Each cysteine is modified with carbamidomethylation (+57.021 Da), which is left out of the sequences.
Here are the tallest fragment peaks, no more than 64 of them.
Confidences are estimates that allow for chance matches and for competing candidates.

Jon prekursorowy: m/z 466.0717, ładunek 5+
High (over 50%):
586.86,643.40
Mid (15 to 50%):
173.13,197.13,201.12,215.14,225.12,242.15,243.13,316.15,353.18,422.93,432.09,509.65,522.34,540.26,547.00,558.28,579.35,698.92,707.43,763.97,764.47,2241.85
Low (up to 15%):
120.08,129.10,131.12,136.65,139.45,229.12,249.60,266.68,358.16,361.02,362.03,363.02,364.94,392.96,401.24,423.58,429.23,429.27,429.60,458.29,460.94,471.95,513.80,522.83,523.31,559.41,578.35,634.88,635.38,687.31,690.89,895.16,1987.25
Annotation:
266.68 y4++
522.34 y8++
586.86 y9++
643.40 y10++
429.27 y10+++
707.43 y11++
471.95 y11+++
763.97 y12++
509.65 y12+++
201.12 b2
316.15 b3
558.28 b5
129.10 y1-H2O
578.35 y9-NH3++
634.88 y10-NH3++
698.92 y11-NH3++
540.26 b5-H2O
173.13 a2
215.14 internal LE-CO
225.12 internal LE-H2O
229.12 internal DL
242.15 internal LQ
243.13 internal LE
358.16 internal DLE
764.47 y12++ M+1
Rank 1: TVDLELELQIELLRETKRK (firm)
Elemental formula: C102H180N28O33 | Calculated mass: 2325.3268 Da | Precursor error: -2.0 ppm | Intensity explained: 67% | Cleavages seen: 9 of 18 | Neutral mass: 2325.322 Da

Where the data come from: Taxon: Homo sapiens. Digestion of the proteins employed trypsin. The fragmentation method was HCD.